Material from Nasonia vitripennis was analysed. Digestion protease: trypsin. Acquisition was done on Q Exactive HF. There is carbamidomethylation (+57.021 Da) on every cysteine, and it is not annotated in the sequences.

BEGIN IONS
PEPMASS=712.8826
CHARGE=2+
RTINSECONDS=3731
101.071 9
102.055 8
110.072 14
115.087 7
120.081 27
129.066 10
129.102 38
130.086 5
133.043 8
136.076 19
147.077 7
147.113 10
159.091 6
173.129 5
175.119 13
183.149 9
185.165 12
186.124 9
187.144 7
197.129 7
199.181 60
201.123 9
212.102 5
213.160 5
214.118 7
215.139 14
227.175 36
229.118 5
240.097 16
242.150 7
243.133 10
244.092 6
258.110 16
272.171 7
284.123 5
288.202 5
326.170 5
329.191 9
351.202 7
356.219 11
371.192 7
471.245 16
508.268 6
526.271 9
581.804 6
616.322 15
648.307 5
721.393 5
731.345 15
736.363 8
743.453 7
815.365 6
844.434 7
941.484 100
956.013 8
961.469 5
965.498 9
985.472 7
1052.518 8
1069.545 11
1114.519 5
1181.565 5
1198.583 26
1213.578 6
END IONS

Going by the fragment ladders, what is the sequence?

The precursor's neutral mass is 1423.751 Da, given m/z 712.8826 and charge 2+.

y series, C-terminal residue first, counted from water plus a proton (19.018):
y1 175.119: +156.101 = R
y2 272.171: +97.052 = P
y3 329.191: +57.020 = G
y5 616.322: +287.131 = a mass that would fit M + R, or T + W
y6 731.345: +115.023 = D
y7 844.434: +113.089 = L/I
y8 941.484: +97.050 = P
y9 1069.545: +128.061 = Q
y10 1198.583: +129.038 = E
Last y -> MH+ (whole peptide): 226.17 = maybe L/I + L/I

Reading the b ions from the N-terminus, with a proton (1.007) as the start:
b2 227.175: +226.168 = maybe L/I + L/I
b3 356.219: +129.044 = E

Combined: [226.168 Da]EQPLD[287.131 Da]GPR. These steps give only the mass of each gap. I and L are not distinguished.

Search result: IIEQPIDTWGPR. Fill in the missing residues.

II weighs 226.168, for the gap of 226.168.
TW weighs 287.127, for the gap of 287.131.
Total: 1423.746 Da calculated, 1423.751 Da from the precursor.

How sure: almost certain
Peak identities:
y1 175.12
y2 272.17
y3 329.19
y5 616.32
y6 731.35
y7 844.43
y8 941.48
y8^2 471.25
y9 1069.55
y10 1198.58
b2 227.18
b3 356.22
y9-NH3 1052.52
y9-H2O^2 526.27
y10-NH3 1181.57
a2 199.18
internal-ID-CO 201.12
internal-IE-CO 215.14
internal-ID 229.12
internal-EQ-H2O 240.10
internal-IE 243.13
internal-EQ 258.11
internal-PID 326.17
internal-IEQ 371.19
imm Q 101.07
imm E 102.06
imm W 159.09